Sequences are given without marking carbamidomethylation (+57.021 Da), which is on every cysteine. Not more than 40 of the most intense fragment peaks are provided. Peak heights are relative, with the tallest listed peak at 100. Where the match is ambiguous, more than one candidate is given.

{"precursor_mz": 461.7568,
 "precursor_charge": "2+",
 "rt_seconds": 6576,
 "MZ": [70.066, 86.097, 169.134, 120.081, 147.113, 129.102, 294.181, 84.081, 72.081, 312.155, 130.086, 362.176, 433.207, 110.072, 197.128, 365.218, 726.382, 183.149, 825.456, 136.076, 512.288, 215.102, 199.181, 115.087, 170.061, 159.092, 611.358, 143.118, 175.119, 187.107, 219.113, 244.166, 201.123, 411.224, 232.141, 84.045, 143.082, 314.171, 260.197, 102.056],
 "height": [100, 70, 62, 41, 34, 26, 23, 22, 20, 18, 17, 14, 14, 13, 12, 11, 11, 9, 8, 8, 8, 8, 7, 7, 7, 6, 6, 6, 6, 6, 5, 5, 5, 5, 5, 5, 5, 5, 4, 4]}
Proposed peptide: PVDVFAFK
Probability correct: 99%
Mods: none; Molecular formula: C46H67N9O11; Precursor error: +3.3 ppm; Intensity explained: 71%; Cleavages seen: 7 of 7; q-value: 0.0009; Precursor neutral mass: 921.499 Da
Fragment assignments:
70.066  Imm-P
72.081  Imm-V
84.081  Imm-K-NH3
120.081  Imm-F
129.102  y1-H2O
130.086  y1-NH3
147.113  y1
169.134  a2
187.107  int VD-CO
197.128  b2
215.102  int VD
219.113  int FA
294.181  y2
312.155  b3
314.171  int VDV
365.218  y3
411.224  b4
433.207  int DVFA
512.288  y4
611.358  y5
726.382  y6
825.456  y7

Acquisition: Organisms in this study: Caenorhabditis elegans and Homo sapiens. Digestion protease: trypsin. Recorded with HCD fragmentation (instrument: Q Exactive HF).